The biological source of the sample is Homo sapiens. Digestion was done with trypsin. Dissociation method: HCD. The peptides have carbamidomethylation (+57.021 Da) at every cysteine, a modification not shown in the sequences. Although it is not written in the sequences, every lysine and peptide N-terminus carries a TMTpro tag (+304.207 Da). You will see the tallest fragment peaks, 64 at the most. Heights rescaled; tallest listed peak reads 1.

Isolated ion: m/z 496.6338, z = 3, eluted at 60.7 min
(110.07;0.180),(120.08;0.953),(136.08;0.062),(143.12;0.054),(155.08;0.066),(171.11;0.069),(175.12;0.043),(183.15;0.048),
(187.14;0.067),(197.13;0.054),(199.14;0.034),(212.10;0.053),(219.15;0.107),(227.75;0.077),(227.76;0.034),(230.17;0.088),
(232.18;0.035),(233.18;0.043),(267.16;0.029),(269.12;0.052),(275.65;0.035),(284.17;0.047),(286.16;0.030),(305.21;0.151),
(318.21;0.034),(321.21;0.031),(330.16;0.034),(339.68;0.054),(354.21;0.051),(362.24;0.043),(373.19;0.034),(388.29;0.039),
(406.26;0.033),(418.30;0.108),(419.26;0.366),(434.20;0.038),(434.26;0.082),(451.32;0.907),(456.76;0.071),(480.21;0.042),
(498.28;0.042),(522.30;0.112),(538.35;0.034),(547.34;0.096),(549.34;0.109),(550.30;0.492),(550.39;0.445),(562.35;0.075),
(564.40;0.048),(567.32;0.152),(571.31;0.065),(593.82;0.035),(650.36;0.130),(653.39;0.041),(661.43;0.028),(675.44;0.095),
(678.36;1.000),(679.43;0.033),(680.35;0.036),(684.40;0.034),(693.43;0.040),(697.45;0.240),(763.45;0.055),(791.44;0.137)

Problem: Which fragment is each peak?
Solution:
b4 678.36
immonium F 120.08
y1 451.32
b3 550.30
y2 550.39
b2 419.26
y3 697.45
intact tag 305.21
b5 791.44
a4 650.36
a3 522.30
a5 763.45
b1 362.24

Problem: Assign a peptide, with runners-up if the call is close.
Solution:
- GGMQIFVK (confidence 0.99)